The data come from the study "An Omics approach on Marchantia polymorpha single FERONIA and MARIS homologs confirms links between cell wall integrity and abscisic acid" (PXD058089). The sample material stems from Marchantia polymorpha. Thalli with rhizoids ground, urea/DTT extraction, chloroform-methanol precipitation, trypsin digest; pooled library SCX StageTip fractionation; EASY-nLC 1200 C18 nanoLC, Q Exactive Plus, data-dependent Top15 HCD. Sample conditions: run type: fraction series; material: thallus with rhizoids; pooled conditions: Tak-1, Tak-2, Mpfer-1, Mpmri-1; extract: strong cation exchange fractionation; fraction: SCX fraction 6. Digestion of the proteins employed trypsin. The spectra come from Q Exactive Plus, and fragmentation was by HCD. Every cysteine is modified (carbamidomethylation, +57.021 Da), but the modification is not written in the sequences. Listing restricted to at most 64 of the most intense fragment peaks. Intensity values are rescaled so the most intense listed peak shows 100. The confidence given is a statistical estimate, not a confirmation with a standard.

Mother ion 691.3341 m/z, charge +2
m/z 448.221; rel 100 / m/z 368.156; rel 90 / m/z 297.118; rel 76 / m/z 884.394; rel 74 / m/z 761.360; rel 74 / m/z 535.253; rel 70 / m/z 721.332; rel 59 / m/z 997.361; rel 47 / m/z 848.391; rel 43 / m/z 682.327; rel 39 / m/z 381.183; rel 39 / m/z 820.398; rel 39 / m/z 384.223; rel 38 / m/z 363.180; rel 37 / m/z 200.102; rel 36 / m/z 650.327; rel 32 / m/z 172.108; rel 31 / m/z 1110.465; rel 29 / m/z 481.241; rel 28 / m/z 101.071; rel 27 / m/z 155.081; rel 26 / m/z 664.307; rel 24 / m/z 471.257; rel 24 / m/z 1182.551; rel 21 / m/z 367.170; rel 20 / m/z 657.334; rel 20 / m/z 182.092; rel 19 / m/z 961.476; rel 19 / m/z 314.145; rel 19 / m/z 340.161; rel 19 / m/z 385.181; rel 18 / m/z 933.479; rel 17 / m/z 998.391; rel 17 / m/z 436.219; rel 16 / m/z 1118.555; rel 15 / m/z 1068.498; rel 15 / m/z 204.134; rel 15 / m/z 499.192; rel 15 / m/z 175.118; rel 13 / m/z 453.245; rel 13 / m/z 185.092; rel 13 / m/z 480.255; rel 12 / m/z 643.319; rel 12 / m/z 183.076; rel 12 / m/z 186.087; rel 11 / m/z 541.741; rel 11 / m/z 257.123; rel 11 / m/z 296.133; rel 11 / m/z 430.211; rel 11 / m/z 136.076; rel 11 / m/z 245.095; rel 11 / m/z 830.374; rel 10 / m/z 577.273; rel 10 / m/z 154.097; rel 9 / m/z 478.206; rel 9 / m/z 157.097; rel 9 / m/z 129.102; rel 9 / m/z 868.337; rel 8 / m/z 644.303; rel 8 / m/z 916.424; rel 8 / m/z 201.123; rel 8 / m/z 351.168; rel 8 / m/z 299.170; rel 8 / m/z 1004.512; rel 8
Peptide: QANALYWSPM(ox)GK
Match confidence: 0.99
Lower-ranked matches: n/a
Chemical formula: C62H92N16O18S | Precursor error: +2.9 ppm | Bonds covered: 9 of 11 | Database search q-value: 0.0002 | Source protein: Eukaryotic translation initiation factor 3 subunit B (AXG93_2646s1190, A0A176W7B0) | Order not shown by the fragments: Q1-A2, G11-K12
Assignments:
  101.071 a1
  129.102 y1-H2O
  136.076 immonium Y
  157.097 internal-SP-CO
  172.108 a2
  182.092 b2-H2O
  183.076 b2-NH3
  185.092 internal-SP
  186.087 internal-AN
  200.102 b2
  204.134 y2
  245.095 internal-PM(ox)
  257.123 internal-ANA
  296.133 b3-H2O
  297.118 b3-NH3
  299.170 internal-NAL
  314.145 b3
  351.168 y3
  367.170 b4-H2O
  368.156 b4-NH3
  384.223 y4-CH4SO
  385.181 b4
  430.211 y4-H2O
  448.221 y4
  471.257 y5-CH4SO
  480.255 b5-H2O
  481.241 b5-NH3
  535.253 y5
  643.319 b6-H2O
  644.303 b6-NH3
  657.334 y6-CH4SO
  682.327 p-H2O++
  721.332 y6
  820.398 y7-CH4SO
  830.374 b7-NH3
  884.394 y7
  916.424 b8-H2O
  933.479 y8-CH4SO
  1004.512 y9-CH4SO
  1118.555 y10-CH4SO
  1182.551 y10
Probably mixed in: GPSESHSDAEILSPSVDGMR, charge 3, m/z 690.98; its peaks: b2 155.081, y1 175.118, y3 363.180, y4 478.206, y5 577.273, y6 664.307, y7 761.360, y8 848.391, b9 868.337, y9 961.476, b11 1110.465